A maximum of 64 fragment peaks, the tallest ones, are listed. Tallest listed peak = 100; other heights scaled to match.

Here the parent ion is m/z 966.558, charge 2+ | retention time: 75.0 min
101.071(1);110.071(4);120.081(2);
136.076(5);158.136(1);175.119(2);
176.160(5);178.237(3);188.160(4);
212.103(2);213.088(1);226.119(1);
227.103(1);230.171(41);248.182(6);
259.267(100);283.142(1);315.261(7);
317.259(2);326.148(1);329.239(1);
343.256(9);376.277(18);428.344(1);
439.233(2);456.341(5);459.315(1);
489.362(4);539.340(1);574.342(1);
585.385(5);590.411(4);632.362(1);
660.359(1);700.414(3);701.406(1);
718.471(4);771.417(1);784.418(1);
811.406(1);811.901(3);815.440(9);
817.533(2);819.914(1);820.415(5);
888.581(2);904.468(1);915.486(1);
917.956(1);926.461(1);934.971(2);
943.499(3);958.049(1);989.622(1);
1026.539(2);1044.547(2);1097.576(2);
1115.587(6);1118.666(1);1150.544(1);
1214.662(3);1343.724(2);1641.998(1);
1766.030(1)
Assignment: (+229.16)-ILEDDQTAVQTLK(+229.16)
ID confidence: firm
Modified residues: a TMT 6/10/11-plex tag on the N-terminus and a TMT 6/10/11-plex tag on K13
Formula: C79[13C]8H148N18[15N]2O28
Theoretical neutral mass: 1931.0981 Da
Matched intensity: 43%
Bonds covered: 12 of 12
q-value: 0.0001
Protein: Protease HtpX homolog (htpX, O31657)
Residues: 260-272
Protein's organism: Bacillus subtilis
Order not fixed by the main ion series: none
Assigned peaks:
mz,ion
376.277,y1
489.362,y2
590.411,y3
718.471,y4
817.533,y5
888.581,y6
989.622,y7
343.256,b1
456.341,b2
585.385,b3
700.414,b4
815.440,b5
943.499,b6
1044.547,b7
1115.587,b8
1214.662,b9
1026.539,b7-H2O
1097.576,b8-H2O
315.261,a1
428.344,a2
958.049,precursor-NH3²⁺
101.071,imm Q
230.171,intact tag

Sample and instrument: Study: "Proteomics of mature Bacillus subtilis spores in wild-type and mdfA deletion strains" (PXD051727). The sample derives from Bacillus subtilis PY79. Sample conditions: strain: PY79; material: mature spores; extract: high pH reversed-phase peptide fraction; fraction: 3. The proteins had been digested by trypsin. MS/MS acquired on Orbitrap Fusion.